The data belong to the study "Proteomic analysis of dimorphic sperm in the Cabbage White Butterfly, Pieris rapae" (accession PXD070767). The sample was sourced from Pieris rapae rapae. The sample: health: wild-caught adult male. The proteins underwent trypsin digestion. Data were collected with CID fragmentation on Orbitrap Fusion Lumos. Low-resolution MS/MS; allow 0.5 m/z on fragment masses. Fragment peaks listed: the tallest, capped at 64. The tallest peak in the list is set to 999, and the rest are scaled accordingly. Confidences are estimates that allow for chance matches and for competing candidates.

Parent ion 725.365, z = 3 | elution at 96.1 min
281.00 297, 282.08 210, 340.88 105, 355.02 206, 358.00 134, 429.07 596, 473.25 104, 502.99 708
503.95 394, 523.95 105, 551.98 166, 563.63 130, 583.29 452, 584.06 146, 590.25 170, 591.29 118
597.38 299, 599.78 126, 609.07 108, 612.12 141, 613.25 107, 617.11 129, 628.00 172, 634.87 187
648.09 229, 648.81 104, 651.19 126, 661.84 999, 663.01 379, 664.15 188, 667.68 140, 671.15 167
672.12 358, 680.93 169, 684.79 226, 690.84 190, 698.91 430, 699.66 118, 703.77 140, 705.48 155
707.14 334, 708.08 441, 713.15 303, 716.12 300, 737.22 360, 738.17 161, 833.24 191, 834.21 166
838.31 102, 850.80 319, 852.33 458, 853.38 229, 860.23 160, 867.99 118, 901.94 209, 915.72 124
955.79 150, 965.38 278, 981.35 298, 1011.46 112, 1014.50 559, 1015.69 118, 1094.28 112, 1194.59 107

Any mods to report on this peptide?
Yes, the following: carbamidomethylation on C10.

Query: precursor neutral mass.
2173.073 Da, obtained as 3 × (m/z − 1.00728).

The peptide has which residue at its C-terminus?
It is lysine (K).

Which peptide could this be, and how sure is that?
#1 LGALEHIVSC[Carbamidomethyl]LEDFDTQVK | secure, 99%

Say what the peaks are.
590.25 y5, 737.22 y6, 852.33 y7, 981.35 y8, 1094.28 y9, 628.00 y10 2+, 671.15 y11 2+, 355.02 b4, 833.24 b8, 597.38 b11 2+, 661.84 b12 2+, 850.80 b15 2+, 965.38 b17 2+, 1014.50 b18 2+, 738.17 y6 isotope, 853.38 y7 isotope

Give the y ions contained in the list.
y5, y6, y7, y8, y9, y10 and y11.

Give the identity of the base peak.
For m/z 661.84, the assignment is b12 2+: the first 12 residues (LGALEHIVSCLE), charge 2+.

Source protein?
Sperm-associated antigen 6 (PIBRA_LOCUS5566, A0A9P0TAW0, Pieris brassicae), residues 101 to 119 (shared; other genes: 2).